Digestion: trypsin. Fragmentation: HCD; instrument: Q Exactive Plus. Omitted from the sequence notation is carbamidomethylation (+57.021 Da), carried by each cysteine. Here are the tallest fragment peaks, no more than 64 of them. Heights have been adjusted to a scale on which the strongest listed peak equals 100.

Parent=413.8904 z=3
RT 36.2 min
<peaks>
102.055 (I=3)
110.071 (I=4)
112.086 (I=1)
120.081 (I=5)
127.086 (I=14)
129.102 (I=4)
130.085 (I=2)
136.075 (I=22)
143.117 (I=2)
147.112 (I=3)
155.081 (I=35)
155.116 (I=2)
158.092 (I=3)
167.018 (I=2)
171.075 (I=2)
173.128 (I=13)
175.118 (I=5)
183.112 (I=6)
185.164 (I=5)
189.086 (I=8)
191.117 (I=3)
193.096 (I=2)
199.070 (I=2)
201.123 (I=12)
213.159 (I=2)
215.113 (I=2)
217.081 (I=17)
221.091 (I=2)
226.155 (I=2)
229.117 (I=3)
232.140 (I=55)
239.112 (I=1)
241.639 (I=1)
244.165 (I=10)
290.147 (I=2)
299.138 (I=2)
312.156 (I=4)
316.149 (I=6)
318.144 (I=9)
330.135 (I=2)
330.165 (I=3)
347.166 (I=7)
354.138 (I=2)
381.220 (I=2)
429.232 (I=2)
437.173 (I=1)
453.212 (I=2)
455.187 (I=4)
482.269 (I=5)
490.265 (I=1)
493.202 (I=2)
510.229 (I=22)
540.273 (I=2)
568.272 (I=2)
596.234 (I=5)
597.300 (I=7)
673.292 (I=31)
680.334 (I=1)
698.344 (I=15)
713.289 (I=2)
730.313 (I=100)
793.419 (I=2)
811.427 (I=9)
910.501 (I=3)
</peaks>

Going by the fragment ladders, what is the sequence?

Precursor (3+) at m/z 413.8904: neutral mass 1238.649 Da.

The y series goes from the C-terminus, and its starting value is water plus a proton (19.018):
y1 147.112: +128.094 = K
y2 244.165: +97.053 = P
y3 381.220: +137.055 = H
y4 482.269: +101.049 = T
y5 597.300: +115.031 = D
y6 698.344: +101.044 = T
y7 811.427: +113.083 = L/I
y8 910.501: +99.074 = V
From the last y ion to the intact peptide (MH+): 329.16 = a gap, left open

The b ladder begins at 1.007 (a proton) and is read from the N-terminus:
b2 201.123: +200.116 = a gap that could be L/I + S, or T + V
b3 330.165: +129.042 = E
b4 429.232: +99.067 = V

Together the steps give <200.116>EVLTDTHPK, with each open stretch written as its mass. L stands for leucine or isoleucine, which have the same mass.

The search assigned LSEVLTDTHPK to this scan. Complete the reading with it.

LS accounts for the 200.116 gap (calc. 200.116).
The whole peptide comes to 1238.651 Da, against 1238.649 measured.

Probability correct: 99%
Peak labels:
102.055: imm E
110.071: imm H
129.102: y_1-H2O
130.085: y_1-NH3
147.112: y_1
173.128: a_2
183.112: b_2-H2O
191.117: y_3^2
201.123: b_2
226.155: y_2-H2O
241.639: y_4^2
244.165: y_2
290.147: y_5-H2O^2
312.156: b_3-H2O
316.149: internal SEV
330.165: b_3
354.138: internal DTH
381.220: y_3
429.232: b_4
455.187: internal TDTH
482.269: y_4
597.300: y_5
680.334: y_6-H2O
698.344: y_6
793.419: y_7-H2O
811.427: y_7
910.501: y_8